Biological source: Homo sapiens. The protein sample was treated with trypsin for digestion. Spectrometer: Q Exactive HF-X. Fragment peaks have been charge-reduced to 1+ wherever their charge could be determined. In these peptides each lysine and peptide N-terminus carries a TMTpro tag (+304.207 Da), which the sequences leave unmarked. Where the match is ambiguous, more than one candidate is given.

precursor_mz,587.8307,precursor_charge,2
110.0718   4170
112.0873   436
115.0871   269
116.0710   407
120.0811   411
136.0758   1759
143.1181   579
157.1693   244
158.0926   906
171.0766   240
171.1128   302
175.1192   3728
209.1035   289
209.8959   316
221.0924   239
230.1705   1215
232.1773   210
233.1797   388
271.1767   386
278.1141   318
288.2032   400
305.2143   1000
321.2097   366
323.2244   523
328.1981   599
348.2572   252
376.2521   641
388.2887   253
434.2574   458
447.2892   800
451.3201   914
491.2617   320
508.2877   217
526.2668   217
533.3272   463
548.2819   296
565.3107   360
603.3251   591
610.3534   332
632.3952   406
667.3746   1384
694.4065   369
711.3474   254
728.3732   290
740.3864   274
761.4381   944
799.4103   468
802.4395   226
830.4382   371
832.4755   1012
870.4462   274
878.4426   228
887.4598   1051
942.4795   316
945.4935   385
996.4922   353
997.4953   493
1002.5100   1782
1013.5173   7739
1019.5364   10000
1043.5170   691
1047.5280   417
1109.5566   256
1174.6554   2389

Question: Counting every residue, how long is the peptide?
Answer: Residues: 8.

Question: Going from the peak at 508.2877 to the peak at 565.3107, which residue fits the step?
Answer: Here the gap is 57.0230, a match for glycine (G) with its residue mass of 57.0215.

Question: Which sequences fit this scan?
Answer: AAYGYGIR (confidence 99%)

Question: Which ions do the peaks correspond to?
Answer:
175.1192: y1
1174.6554: precursor
136.0758: Y immonium
667.3746: b4
887.4598: b6
305.2143: cleaved tag
158.0926: y1-NH3
447.2892: b2
376.2521: b1
328.1981: y3-NH3
799.4103: y7
112.0873: R-NH3 immonium
288.2032: y2
271.1767: y2-NH3
830.4382: b5
565.3107: y5
610.3534: b3
491.2617: y4-NH3
278.1141: internal GYG
548.2819: y5-NH3
728.3732: y6
711.3474: y6-NH3
348.2572: a1
802.4395: a5
508.2877: y4

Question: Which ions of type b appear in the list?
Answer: b1, b2, b3, b4, b5 and b6.

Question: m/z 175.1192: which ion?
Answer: Ion: y1. m/z: 175.1192. Corresponds to the last residue (R), charge 1+.

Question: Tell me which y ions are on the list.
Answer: y1, y2, y4, y5, y6 and y7.

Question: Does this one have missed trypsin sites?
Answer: Missed sites: 0.